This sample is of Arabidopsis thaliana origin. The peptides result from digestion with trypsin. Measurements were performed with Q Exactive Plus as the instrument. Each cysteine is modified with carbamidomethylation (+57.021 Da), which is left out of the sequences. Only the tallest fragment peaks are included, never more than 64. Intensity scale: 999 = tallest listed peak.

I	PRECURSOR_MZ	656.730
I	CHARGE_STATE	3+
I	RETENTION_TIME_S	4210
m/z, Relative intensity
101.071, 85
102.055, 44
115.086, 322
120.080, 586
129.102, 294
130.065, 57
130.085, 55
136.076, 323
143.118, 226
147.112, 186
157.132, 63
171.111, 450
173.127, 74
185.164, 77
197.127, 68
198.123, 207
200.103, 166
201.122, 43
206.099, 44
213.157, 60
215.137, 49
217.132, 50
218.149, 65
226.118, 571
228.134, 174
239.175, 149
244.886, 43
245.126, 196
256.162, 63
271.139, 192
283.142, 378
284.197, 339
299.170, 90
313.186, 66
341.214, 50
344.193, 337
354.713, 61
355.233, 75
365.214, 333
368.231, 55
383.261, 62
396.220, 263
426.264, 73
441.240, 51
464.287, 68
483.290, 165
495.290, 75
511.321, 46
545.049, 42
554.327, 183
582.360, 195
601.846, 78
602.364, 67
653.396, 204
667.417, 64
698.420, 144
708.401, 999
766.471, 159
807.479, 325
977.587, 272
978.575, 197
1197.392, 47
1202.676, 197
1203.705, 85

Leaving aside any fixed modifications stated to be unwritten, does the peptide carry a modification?
None.

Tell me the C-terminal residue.
Lysine (K).

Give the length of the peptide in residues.
The peptide has 19 residues.

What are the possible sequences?
1. VAIVQAALPQGIVPFVFAK (0.99)

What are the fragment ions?
- 101.071: imm. Q
- 120.080: imm. F
- 129.102: y1-H2O+
- 130.085: y1-NH3+
- 143.118: a2+
- 147.112: y1+
- 171.111: b2+
- 185.164: int. IV-CO
- 197.127: int. VP
- 198.123: int. PQ-CO
- 200.103: int. QA
- 201.122: y2-NH3+
- 213.157: int. IV
- 217.132: int. PF-CO
- 218.149: y2+
- 226.118: int. PQ
- 228.134: int. VQ
- 245.126: int. PF
- 256.162: int. AAL
- 271.139: int. QAA
- 284.197: b3+
- 299.170: int. VQA
- 341.214: int. IVQ
- 344.193: int. VPF
- 354.713: y6++
- 365.214: y3+
- 383.261: b4+
- 396.220: int. LPQG
- 464.287: y4+
- 495.290: int. PQGIV
- 511.321: b5+
- 582.360: b6+
- 601.846: y11++
- 653.396: b7+
- 708.401: y6+
- 766.471: b8+
- 807.479: y7+
- 977.587: y9+
- 1202.676: y11+

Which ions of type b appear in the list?
b2, b3, b4, b5, b6, b7 and b8.

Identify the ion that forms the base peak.
The signal at m/z 708.401 is annotated y6+: the last 6 residues (PFVFAK), charge 1+.

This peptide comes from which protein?
Auxin efflux carrier component 3 (PIN3, Q9S7Z8), residues 589 to 607 (not unique: other genes encoding it, 6).